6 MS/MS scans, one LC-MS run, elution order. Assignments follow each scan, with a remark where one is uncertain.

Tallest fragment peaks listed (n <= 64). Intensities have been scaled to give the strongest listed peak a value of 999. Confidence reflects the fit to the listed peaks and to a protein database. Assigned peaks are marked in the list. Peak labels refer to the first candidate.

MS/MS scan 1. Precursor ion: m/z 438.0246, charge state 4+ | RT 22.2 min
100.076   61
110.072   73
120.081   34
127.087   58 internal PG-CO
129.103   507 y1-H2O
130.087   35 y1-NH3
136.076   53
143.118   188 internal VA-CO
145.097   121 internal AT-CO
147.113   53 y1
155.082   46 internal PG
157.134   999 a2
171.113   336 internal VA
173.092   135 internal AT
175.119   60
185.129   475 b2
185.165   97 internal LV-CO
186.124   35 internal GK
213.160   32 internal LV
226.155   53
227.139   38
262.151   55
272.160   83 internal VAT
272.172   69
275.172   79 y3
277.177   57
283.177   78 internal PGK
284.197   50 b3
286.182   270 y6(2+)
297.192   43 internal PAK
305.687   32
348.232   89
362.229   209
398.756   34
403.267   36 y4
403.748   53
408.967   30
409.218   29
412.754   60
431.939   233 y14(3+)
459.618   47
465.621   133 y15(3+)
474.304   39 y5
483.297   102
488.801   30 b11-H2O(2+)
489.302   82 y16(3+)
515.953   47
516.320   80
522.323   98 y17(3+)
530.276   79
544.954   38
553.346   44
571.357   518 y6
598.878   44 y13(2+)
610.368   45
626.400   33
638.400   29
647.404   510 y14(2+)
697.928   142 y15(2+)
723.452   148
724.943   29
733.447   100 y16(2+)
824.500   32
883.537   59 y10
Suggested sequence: ALVATPGKKGAAIPAKGAK, 0.99
Formula: C79H141N23O21
Organism: Homo sapiens

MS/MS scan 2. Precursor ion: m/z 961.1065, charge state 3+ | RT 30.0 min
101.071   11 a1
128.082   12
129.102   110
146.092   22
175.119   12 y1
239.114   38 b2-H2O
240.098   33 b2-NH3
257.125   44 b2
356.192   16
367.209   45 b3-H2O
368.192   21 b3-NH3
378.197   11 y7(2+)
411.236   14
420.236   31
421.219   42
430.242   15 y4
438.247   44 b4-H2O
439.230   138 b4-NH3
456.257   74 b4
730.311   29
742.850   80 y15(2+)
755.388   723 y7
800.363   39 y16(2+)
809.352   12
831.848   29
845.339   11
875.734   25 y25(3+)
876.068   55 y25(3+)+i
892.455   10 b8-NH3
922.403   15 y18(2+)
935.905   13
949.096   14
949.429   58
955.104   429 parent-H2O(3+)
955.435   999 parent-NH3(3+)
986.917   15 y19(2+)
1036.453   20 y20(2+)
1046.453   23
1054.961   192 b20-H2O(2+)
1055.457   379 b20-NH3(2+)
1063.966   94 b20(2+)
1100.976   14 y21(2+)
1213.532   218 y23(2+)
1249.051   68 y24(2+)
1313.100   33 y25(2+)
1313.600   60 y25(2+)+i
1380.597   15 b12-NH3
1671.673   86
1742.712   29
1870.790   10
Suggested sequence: QQKAPQEVEEDDGRSGAGEDPPMPASR, 0.90
Formula: C116H185N37O47S
Organism: Homo sapiens

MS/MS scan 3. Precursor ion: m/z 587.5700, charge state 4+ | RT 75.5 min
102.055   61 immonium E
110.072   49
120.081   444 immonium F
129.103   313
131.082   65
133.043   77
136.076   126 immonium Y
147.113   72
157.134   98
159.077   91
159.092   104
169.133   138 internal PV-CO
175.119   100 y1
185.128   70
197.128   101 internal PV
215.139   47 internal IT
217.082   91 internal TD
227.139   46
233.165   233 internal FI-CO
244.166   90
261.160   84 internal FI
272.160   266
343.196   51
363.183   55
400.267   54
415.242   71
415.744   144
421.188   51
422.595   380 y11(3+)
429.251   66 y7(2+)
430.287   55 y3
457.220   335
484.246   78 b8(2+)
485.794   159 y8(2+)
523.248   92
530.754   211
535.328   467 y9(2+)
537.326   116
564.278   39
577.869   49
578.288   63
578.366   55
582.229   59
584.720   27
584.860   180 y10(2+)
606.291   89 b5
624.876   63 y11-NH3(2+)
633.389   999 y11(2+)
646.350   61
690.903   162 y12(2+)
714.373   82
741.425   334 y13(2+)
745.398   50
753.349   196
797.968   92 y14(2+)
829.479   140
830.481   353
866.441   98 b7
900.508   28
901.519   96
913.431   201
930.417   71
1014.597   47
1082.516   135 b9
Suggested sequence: KYEQGFITDPVVLSPKDRVR, 0.90
Formula: C106H171N29O31
Organism: Homo sapiens

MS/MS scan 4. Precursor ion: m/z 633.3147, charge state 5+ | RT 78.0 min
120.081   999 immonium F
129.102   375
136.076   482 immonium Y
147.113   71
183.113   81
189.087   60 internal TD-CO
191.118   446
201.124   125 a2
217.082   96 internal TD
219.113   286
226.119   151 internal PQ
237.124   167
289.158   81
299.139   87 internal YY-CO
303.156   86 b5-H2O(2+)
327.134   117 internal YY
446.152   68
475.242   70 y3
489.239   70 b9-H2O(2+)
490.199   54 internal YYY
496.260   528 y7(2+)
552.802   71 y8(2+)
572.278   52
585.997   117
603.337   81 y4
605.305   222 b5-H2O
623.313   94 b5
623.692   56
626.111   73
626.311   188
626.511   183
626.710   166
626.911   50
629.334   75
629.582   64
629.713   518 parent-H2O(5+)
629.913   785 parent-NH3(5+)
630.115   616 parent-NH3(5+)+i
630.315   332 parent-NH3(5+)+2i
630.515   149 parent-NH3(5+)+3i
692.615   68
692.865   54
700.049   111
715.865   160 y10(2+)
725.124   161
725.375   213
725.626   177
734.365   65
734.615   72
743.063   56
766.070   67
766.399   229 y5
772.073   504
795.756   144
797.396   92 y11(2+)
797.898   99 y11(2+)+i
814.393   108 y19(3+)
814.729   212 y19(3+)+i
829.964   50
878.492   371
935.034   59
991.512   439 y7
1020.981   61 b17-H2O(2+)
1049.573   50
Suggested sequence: EVKEHVGTDQFGNKYYYIPQYKNWR, 0.90
Formula: C147H208N38O41
Organism: Homo sapiens

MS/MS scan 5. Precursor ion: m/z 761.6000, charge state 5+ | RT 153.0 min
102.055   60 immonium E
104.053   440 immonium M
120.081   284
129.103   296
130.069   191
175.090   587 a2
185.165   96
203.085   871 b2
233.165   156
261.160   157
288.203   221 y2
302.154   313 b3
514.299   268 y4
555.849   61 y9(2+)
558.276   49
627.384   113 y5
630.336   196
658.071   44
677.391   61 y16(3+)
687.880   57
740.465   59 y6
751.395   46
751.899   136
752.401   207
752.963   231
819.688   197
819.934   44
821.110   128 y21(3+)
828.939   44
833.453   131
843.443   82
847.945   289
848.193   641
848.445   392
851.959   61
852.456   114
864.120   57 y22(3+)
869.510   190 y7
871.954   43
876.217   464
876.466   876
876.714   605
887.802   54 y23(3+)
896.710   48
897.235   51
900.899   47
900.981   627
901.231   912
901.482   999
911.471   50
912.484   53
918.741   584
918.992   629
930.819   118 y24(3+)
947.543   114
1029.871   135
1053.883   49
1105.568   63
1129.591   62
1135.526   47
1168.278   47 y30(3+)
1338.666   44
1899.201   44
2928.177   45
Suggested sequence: MAVLN(+0.98)EQVKEAEGSSAEYKKEIEELKELLPEIR, 0.35 or MAVLNEQVKEAEGSSAEYKKEIEELKELLPEIR isolated at M+1, 0.30 or MAVLNEQ(+0.98)VKEAEGSSAEYKKEIEELKELLPEIR, 0.25
Organism: Homo sapiens

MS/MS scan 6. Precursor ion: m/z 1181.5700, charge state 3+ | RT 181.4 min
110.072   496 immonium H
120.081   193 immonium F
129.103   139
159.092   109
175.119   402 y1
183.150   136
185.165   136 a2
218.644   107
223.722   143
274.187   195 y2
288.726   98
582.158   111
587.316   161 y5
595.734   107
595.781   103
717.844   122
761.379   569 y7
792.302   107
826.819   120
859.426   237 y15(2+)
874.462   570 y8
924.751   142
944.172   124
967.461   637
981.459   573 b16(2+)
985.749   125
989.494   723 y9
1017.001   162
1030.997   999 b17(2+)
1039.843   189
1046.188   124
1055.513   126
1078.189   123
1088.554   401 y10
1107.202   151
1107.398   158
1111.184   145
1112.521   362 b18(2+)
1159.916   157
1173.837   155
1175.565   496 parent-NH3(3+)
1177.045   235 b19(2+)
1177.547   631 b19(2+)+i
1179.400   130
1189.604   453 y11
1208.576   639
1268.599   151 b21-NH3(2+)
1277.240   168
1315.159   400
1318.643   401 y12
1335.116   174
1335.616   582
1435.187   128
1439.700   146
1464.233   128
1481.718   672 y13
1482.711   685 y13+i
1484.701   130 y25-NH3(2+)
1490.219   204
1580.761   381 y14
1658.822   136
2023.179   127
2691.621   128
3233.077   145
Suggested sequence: VLQSEFC(+57.02)NAVREVYEHVYETVDISSSPEVR isolated at M+1, 0.90
Formula: C154H237N41O53S
Organism: Homo sapiens

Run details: The biological material was derived from Homo sapiens. Sample conditions: strain: K562; material: cytoplasmic fraction; extract: total protein; method: nanoLC-MS/MS Q Exactive Plus, data-dependent; fraction: unfractionated. Digestion of the proteins employed trypsin. The peptide ions were fragmented by HCD.